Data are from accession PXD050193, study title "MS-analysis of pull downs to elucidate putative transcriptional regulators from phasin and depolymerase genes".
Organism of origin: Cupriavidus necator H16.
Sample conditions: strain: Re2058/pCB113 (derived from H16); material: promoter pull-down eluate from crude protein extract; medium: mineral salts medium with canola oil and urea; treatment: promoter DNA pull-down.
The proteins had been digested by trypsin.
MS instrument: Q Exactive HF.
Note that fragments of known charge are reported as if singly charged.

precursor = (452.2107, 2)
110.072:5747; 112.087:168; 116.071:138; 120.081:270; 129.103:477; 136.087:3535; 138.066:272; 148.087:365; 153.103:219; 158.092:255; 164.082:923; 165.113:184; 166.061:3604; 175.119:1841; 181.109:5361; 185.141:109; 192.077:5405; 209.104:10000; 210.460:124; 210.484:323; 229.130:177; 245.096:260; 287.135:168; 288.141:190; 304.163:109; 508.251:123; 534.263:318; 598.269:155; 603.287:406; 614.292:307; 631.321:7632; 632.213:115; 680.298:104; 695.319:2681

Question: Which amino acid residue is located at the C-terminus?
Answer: R, arginine.

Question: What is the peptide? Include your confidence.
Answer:
1. AHPM[Oxidation]FER [near certain, 99%]

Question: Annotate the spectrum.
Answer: 110.072 H immonium; 112.087 R-NH3 immonium; 120.081 F immonium; 158.092 y1-NH3+; 175.119 y1+; 181.109 a2+; 209.104 b2+; 245.096 internal PM[Oxidation]; 287.135 y2-NH3+; 304.163 y2+; 598.269 y4+; 631.321 y5-CH4SO+; 695.319 y5+

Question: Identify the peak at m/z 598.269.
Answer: Assignment for m/z 598.269: y4+, i.e. the last 4 residues (MFER), charge 1+.

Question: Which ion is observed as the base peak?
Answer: Ion: b2+. m/z: 209.104. Corresponds to the first 2 residues (AH), charge 1+.